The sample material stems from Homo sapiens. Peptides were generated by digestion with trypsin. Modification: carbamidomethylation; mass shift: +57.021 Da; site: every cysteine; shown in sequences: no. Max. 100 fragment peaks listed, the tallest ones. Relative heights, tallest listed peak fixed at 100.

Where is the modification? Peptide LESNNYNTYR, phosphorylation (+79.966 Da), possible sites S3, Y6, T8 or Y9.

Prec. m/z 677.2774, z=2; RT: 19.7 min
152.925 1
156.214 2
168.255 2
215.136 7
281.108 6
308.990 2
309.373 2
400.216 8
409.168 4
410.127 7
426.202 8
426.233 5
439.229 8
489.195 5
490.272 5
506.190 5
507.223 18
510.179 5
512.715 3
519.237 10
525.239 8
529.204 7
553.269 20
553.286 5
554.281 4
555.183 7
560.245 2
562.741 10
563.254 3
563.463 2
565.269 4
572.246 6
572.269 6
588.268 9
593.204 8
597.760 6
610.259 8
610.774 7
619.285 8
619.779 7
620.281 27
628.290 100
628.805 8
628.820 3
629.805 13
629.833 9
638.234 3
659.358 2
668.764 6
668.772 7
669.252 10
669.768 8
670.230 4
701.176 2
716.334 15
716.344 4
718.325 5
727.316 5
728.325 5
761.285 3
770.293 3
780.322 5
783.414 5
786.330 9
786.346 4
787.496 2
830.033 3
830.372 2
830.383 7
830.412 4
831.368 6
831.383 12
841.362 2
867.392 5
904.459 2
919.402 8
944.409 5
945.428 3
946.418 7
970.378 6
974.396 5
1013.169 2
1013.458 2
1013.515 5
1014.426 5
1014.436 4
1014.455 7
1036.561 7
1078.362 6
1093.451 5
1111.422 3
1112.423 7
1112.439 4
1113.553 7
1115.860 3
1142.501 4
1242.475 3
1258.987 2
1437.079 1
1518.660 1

b3 at 410.127, y5 at 716.334 and y6 at 830.383 will fit S3 but will not fit Y6. A fit to y3 at 439.229, y4 at 553.269 and y5 at 716.334 is obtained with S3 and not with T8. ion(s): y3 at 439.229, y4 at 553.269 and y5 at 716.334 | fits: S3 | does not fit: Y9. LES(ph)NNYNTYR, modified at S3.

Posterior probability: 0.99
Fragment ions: y3 = 439.229 | y4 = 553.269 | y5 = 716.334 | y6 = 830.383 | y7 = 944.409 | y8 = 1111.422 | b3 = 410.127 | y8-H3PO4 = 1013.458 | y8-H3PO4(2+) = 507.223 | y9-H3PO4 = 1142.501 | b4-H3PO4 = 426.202 | a2 = 215.136 | p-H3PO4(2+) = 628.290 | p-NH3(2+) = 668.764